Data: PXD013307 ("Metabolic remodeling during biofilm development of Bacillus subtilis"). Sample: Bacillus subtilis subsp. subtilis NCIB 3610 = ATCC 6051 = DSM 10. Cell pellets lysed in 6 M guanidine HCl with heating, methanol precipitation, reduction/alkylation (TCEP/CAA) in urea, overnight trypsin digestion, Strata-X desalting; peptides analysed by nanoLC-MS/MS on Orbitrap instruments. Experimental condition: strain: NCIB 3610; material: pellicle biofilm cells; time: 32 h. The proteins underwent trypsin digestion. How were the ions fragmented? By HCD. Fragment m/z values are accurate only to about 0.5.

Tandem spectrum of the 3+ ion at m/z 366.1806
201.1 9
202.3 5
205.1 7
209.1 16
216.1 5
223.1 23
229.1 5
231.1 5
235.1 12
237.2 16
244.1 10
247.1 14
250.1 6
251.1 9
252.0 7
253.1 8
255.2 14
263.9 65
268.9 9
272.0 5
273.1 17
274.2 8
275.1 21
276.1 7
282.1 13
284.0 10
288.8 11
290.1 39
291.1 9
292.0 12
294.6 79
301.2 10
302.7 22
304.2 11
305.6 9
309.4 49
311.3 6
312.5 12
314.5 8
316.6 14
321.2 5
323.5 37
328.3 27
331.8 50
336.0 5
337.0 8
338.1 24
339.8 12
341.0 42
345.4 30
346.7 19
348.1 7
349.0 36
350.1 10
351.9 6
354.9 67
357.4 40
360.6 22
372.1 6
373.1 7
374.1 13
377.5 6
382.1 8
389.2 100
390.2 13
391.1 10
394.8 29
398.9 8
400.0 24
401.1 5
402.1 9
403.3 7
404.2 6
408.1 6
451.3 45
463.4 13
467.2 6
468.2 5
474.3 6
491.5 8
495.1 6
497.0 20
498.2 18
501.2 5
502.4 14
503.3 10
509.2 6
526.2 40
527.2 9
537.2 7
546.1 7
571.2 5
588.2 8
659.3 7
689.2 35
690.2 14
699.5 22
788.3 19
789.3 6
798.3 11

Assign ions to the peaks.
{"y4++": 263.9, "y2+": 290.1, "b3-NH3+": 292.0, "y5++": 345.4, "b6++": 354.9, "y3+": 389.2, "y3+ iso1": 390.2, "y6++": 394.8, "b4+": 408.1, "y7++": 463.4, "y4+": 526.2, "y4+ iso1": 527.2, "b5+": 571.2, "y5+": 689.2, "y5+ iso1": 690.2, "y6+": 788.3, "y6+ iso1": 789.3}

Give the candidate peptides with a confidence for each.
NGHVYHVDR
Estimated probability: 0.99

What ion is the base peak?
Ion: y3+. m/z: 389.2. Corresponds to the last 3 residues (VDR), charge 1+.

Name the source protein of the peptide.
Putative ABC transporter substrate-binding lipoprotein YhfQ (yhfQ, C0SP94), residues 287 to 295.